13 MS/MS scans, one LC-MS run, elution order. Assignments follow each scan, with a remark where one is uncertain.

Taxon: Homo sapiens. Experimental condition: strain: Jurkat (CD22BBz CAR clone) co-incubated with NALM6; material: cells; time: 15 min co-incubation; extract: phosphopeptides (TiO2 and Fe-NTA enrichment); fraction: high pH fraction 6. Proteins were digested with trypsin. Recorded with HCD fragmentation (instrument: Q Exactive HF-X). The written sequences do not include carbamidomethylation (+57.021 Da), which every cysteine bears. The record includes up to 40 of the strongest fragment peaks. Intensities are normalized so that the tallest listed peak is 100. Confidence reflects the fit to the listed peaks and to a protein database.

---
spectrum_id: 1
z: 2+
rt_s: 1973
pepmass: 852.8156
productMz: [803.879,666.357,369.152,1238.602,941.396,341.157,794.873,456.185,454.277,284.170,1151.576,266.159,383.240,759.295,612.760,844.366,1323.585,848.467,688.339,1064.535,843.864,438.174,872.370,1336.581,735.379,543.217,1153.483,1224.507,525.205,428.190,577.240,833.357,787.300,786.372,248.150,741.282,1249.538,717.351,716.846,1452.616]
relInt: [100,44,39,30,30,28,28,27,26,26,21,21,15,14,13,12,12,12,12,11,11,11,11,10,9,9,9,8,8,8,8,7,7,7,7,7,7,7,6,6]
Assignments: a4 341.157, b4 369.152, b5-H3PO4 438.174, b8-H3PO4 787.300, b10-H3PO4 941.396
Leading candidate: GSSHS[+79.9663]PDHPGCLMEN (90%)
From protein: Snurportin-1 (SNUPN, O95149)
Position in protein: 346-360

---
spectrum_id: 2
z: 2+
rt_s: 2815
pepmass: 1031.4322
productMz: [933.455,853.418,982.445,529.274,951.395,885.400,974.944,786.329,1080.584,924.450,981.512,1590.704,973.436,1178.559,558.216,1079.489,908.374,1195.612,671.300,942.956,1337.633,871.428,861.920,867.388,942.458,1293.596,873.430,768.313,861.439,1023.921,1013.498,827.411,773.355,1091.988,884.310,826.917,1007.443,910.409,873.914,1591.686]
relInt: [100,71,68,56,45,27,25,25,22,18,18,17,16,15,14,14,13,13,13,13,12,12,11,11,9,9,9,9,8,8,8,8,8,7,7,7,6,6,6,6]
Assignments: y4 529.274, b6-H3PO4 558.216, b7-H3PO4 671.300, b8-H3PO4 786.329, y15-H3PO4 2+ 826.917, y15-H3PO4 2+ iso1 827.411, y8-H3PO4 853.418, y15-NH3 2+ 867.388, b8 884.310, b9-H3PO4 885.400, y16-H3PO4 2+ 910.409, y8 951.395, y9-H3PO4 981.512, precursor-H3PO4 2+ 982.445, b10-H3PO4 1013.498, y9 1079.489, y10-H3PO4 1080.584, y10 1178.559, y11-H3PO4 1195.612, y11 1293.596
Leading candidate: SGS[+79.9663]SQELDVKPSAS[+79.9663]PQER (50%); else S[+79.9663]GSSQELDVKPSAS[+79.9663]PQER (20%); else SGSS[+79.9663]QELDVKPSAS[+79.9663]PQER (10%); else SGS[+79.9663]SQELDVKPS[+79.9663]ASPQER (5%)
From protein: Serine/arginine repetitive matrix protein 2 (SRRM2, Q9UQ35)
Position in protein: 1539-1556

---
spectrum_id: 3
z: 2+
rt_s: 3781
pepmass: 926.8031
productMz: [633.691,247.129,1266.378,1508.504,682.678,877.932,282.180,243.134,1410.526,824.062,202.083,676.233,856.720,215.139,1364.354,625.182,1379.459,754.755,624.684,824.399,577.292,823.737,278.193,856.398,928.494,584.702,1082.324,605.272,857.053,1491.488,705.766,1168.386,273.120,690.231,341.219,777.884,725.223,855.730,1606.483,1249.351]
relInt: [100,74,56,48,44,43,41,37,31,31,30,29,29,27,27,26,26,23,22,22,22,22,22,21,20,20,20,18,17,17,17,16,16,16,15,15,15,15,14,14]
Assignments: b2 202.083, int LE-CO 215.139, int LE 243.134, y2 247.129, b3 273.120, b11-H3PO4 2+ 633.691, b11 2+ 682.678, b12-H3PO4 2+ 690.231, b13-H3PO4 2+ 754.755, b9 1082.324, b11-H3PO4 1266.378, b11 1364.354, b12-H3PO4 1379.459, b13-H3PO4 1508.504, b13 1606.483
Leading candidate: NSAT[+79.9663]CHSEDS[+79.9663]DLEID (40%); else NSATCHS[+79.9663]EDS[+79.9663]DLEID (35%); else NSAT[+79.9663]CHS[+79.9663]EDSDLEID (15%)
From protein: Phosducin-like protein (PDCL, Q13371)
Position in protein: 287-301

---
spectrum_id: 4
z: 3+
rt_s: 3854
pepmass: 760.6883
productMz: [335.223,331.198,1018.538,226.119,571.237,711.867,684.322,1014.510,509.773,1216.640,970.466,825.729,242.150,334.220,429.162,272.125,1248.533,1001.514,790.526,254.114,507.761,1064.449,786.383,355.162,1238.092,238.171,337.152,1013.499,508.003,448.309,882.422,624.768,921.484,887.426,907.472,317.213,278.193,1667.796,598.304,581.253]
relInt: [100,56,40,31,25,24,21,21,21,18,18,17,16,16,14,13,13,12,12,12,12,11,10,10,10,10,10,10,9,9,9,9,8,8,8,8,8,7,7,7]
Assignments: b3-H2O 254.114, b3 272.125, y3 331.198, b4-H2O 355.162, int PSED 429.162, y10 2+ 507.761, int PSEDAA 571.237, y12-NH3 2+ 598.304, b11-H2O 2+ 624.768, b8 887.426, b9-H3PO4 970.466, y10 1014.510, b11-H2O 1248.533
Leading candidate: SPSTTYLHT[+79.9663]PTPSEDAAIPSK (60%); else SPSTTYLHTPT[+79.9663]PSEDAAIPSK (25%)
From protein: Chromatin assembly factor 1 subunit A (CHAF1A, Q13111)
Position in protein: 775-795

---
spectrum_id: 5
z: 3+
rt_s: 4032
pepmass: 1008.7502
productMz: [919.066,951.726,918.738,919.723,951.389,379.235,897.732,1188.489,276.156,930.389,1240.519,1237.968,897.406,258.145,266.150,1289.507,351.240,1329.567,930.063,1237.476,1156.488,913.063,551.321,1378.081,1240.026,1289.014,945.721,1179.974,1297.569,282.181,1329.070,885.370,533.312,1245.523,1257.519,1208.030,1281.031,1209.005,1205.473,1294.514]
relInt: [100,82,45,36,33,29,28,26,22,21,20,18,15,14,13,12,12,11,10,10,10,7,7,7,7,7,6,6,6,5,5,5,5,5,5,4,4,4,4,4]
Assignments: y2-H2O 258.145, y2 276.156, b6-H2O 533.312, b6 551.321, y7 885.370, y24 3+ 951.389, y24 3+ iso1 951.726, y20-H3PO4 2+ 1188.489, y20-CH4SO 2+ 1205.473, y20 2+ 1237.476, y20 2+ iso1 1237.968, y23-H3PO4 2+ 1329.070, y23-H3PO4 2+ iso1 1329.567
Leading candidate: TAPPALPTGYDSEEEEES[+79.9663]RPM[+15.9949]SYDEK (25%); else TAPPALPTGYDS[+79.9663]EEEEESRPM[+15.9949]SYDEK (20%); else TAPPALPT[+79.9663]GYDSEEEEESRPM[+15.9949]SYDEK (10%)

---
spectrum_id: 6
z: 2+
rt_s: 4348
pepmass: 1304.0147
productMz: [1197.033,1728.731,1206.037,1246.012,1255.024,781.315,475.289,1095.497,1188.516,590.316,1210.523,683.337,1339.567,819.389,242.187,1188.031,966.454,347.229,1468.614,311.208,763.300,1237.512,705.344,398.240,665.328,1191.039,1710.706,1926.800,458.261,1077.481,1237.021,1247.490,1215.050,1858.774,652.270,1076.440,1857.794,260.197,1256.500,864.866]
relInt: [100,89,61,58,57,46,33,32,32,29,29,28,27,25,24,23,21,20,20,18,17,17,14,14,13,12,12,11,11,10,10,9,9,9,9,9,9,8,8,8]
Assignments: b2 242.187, y2 260.197, b3-H3PO4 311.208, y3 347.229, b4-H3PO4 398.240, y4-NH3 458.261, y4 475.289, y5 590.316, b6-H3PO4 652.270, y6 705.344, b7-H3PO4 781.315, y7 819.389, y14 2+ 864.866, y8 966.454, y9-H2O 1077.481, y9 1095.497, y10 1210.523, precursor-H3PO4 2+ 1255.024, y11 1339.567, y12 1468.614, y14-H2O 1710.706, y14 1728.731, y16-H3PO4 1926.800
Leading candidate: KLS[+79.9663]SSS[+79.9663]EPYEEDEFNDDQSIK (50%); else KLSS[+79.9663]SS[+79.9663]EPYEEDEFNDDQSIK (20%); else KLS[+79.9663]SS[+79.9663]SEPYEEDEFNDDQSIK (15%); else KLSSS[+79.9663]S[+79.9663]EPYEEDEFNDDQSIK (10%)
From protein: SWI/SNF-related matrix-associated actin-dependent regulator of chromatin subfamily A containing DEAD/H box 1 (SMARCAD1, Q9H4L7)
Position in protein: 209-229

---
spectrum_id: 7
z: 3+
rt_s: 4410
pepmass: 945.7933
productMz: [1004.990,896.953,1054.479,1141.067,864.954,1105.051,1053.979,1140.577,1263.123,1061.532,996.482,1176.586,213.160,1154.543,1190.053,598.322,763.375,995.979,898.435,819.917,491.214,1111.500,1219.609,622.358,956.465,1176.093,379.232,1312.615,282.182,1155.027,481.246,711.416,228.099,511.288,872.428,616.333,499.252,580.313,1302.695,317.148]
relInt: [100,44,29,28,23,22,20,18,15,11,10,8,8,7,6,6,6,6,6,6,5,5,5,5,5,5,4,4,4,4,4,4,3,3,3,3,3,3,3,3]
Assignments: b2 213.160, b3-H2O 282.182, int SSAA 317.148, b6-H2O 511.288, b7-H2O 598.322, b7 616.333, b8-H2O 711.416, y15-H3PO4 2+ 763.375, y16-H3PO4 2+ 819.917, y9-H3PO4 872.428, y19-H3PO4 2+ 956.465, y20-H3PO4 2+ 1004.990, y20 2+ 1053.979, y20 2+ iso1 1054.479, y21-H3PO4 2+ 1061.532, y22-H3PO4 2+ 1105.051, y23-H3PO4 2+ 1140.577, y24-H3PO4 2+ 1176.093, y24-H3PO4 2+ iso1 1176.586, y25-H3PO4 2+ 1219.609, y26-H3PO4 2+ 1263.123
Leading candidate: VLSSAASLPGSELPSSRPEGSQGGELS[+79.9663]R (45%); else VLSSAASLPGSELPSSRPEGS[+79.9663]QGGELSR (30%); else VLSSAASLPGSELPSS[+79.9663]RPEGSQGGELSR (5%)
From protein: Protein transport protein Sec16A (SEC16A, O15027)
Position in protein: 2265-2292

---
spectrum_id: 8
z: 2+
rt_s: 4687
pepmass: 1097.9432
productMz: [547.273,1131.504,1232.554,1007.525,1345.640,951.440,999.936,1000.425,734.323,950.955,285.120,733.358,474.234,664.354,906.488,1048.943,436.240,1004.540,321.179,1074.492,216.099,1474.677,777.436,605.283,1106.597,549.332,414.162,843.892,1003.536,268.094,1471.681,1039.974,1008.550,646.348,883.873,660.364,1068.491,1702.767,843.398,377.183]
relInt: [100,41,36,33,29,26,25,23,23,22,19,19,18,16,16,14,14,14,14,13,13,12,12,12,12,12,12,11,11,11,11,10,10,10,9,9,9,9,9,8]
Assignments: y3 321.179, y5 547.273, y6 646.348, precursor-H3PO4 2+ 1048.943
Leading candidate: MDIETNDTFS[+79.9663]DEAVPESSK (35%); else MDIETNDT[+79.9663]FSDEAVPESSK (15%); else MDIET[+79.9663]NDTFSDEAVPESSK (5%)

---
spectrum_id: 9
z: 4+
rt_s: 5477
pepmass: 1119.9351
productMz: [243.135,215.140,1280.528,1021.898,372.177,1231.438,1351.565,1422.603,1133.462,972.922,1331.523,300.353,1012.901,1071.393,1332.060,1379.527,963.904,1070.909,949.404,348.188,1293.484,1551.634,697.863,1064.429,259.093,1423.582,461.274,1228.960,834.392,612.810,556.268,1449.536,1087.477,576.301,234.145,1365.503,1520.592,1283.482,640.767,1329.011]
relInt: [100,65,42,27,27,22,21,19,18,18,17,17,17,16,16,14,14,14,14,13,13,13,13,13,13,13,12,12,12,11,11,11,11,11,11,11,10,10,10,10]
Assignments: a2 215.140, y2 234.145, b2 243.135, int EE 259.093, y3 348.188, b3 372.177, y4 461.274, y5 576.301, y11-H3PO4 2+ 640.767, y7 834.392, y8 949.404, y9 1064.429, y10-H3PO4 1133.462, y10 1231.438, y11-H3PO4 1280.528, y12-H3PO4 1351.565, y13-H3PO4 1422.603, y12 1449.536, y13 1520.592, y14-H3PO4 1551.634
Leading candidate: IEEPVSMEMDNHMSDKDESCYDNAEAAFS[+79.9663]DDEEDLNSK (90%)
From protein: Integrator complex subunit 3 (INTS3, Q68E01)
Position in protein: 509-546

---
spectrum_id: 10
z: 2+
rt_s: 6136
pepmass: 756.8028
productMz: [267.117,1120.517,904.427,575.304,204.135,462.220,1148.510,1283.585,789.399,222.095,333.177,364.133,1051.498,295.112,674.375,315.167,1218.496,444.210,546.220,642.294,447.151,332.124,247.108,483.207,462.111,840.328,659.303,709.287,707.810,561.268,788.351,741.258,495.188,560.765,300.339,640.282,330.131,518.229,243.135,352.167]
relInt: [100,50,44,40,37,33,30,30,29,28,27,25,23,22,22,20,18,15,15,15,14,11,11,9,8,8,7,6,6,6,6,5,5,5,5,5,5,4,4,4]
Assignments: y2 204.135, int LE 243.135, a2 267.117, b2 295.112, y3-H2O 315.167, int DDV 330.131, y3 333.177, b3-H3PO4 364.133, y4-H2O 444.210, b3 462.111, y4 462.220, y10-H3PO4 2+ 560.765, y10-H3PO4 2+ iso1 561.268, y5 575.304, y11-H3PO4 2+ 642.294, y6 674.375, precursor-H3PO4 2+ 707.810, b6-H3PO4 741.258, y7 789.399, b7-H3PO4 840.328, y8 904.427, y9 1051.498, y10-H3PO4 1120.517, y10 1218.496, y11-H3PO4 1283.585
Leading candidate: MYS[+79.9663]FDDVLEEGK (99%)
From protein: LIM domain only protein 7 (LMO7, Q8WWI1)
Position in protein: 803-814

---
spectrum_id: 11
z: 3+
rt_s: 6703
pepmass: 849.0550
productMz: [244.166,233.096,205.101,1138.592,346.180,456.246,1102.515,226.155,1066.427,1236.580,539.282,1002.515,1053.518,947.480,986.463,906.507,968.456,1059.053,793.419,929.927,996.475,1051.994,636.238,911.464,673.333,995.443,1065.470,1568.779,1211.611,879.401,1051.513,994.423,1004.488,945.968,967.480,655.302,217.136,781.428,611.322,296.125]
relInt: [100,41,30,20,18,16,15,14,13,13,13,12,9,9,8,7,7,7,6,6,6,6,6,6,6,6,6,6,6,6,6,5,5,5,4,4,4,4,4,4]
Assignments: a2 205.101, y2-H2O 226.155, b2 233.096, y2 244.166, b3 346.180, y4 456.246, y5-H3PO4 539.282, y12 2+ 655.302, y8-H3PO4 781.428, y8 879.401, y17-H3PO4 2+ 911.464, y10-H3PO4 967.480, y9 994.423, b18-H3PO4 2+ 996.475, y19-H3PO4 2+ 1051.513, y10 1065.470, b20-H3PO4 2+ 1102.515, b10-H3PO4 1138.592, y12-H3PO4 1211.611, b10 1236.580, b14-H3PO4 1568.779
Leading candidate: TMIIS[+79.9663]PERLDPFADGGKT[+79.9663]PDPK (90%)
From protein: Splicing factor 3B subunit 1 (SF3B1, O75533)
Position in protein: 125-146

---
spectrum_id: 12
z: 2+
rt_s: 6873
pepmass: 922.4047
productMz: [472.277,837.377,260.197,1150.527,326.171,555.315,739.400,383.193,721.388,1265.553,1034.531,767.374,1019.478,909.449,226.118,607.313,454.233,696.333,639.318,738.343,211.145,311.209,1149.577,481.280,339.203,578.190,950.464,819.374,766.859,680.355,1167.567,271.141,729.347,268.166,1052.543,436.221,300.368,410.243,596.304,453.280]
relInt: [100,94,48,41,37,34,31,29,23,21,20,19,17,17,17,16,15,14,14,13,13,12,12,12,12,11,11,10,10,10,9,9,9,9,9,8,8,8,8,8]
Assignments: int PL 211.145, int AGP 226.118, y2 260.197, int GPL 268.166, b4 271.141, int PLD 326.171, int AGPL 339.203, int GPLD 383.193, a6 453.280, y4 472.277, b6 481.280, y5-H3PO4 555.315, int PST[+79.9663]PD 578.190, b7 596.304, y13-H3PO4 2+ 738.343, y7-H3PO4 739.400, y14-H3PO4 2+ 766.859, y7-H2O 819.374, y7 837.377, b10-H3PO4 909.449, y8 950.464, y9-H3PO4 1019.478, y10-H3PO4 1150.527, y11-H3PO4 1265.553
Leading candidate: AAAGPLDMS[+79.9663]LPST[+79.9663]PDIK (95%)
From protein: Cyclic AMP-dependent transcription factor ATF-7 (ATF7, P17544)
Position in protein: 89-105

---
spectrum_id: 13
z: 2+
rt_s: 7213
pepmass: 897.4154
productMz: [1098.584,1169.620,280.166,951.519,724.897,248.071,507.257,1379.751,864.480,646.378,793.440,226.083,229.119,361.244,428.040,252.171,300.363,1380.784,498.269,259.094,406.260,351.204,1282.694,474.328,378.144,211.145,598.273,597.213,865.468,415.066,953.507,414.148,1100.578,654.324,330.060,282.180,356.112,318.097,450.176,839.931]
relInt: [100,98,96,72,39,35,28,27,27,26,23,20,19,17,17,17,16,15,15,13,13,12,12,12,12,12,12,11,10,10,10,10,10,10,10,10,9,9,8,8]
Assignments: int PL 211.145, int DL 229.119, b2 248.071, int PLA 282.180, y3 361.244, int S[+79.9663]PL 378.144, b4-H3PO4 414.148, b3 415.066, y4 474.328, b6-H3PO4 598.273, y6 646.378, y14-H3PO4 2+ 724.897, y7 793.440, y8 864.480, y9 951.519, y10 1098.584, y11 1169.620, y12 1282.694, y13 1379.751
Leading candidate: SCS[+79.9663]PLAFSAFGDLTIK (98%)
From protein: Multivesicular body subunit 12A (MVB12A, Q96EY5)
Position in protein: 230-245